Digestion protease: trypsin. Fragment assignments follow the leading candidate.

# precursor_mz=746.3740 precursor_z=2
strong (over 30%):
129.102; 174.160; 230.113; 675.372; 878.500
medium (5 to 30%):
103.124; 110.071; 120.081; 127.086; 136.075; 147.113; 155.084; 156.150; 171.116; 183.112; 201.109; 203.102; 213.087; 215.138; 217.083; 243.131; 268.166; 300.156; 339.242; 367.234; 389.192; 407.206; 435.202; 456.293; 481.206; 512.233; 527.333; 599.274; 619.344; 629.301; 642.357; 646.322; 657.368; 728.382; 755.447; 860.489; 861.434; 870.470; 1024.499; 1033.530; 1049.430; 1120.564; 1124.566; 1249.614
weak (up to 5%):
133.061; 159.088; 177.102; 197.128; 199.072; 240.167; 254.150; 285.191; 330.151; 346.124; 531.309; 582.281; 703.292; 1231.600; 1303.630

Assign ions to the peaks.
136.075 [immonium Y], 215.138 [a2], 243.131 [b2], 456.293 [y4], 527.333 [y5], 642.357 [y6], 755.447 [y7], 870.470 [y8], 1033.530 [y9], 1120.564 [y10], 1231.600 [y11-H2O], 1249.614 [y11]

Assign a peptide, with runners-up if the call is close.
* LEESYDLN(+0.98)APLAR (confidence 99%)

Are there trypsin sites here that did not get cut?
No.

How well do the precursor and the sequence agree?
Against the calculated m/z of 746.3699, the error is +5.5 ppm.

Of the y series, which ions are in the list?
y4, y5, y6, y7, y8, y9, y10 and y11.

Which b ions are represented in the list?
b2.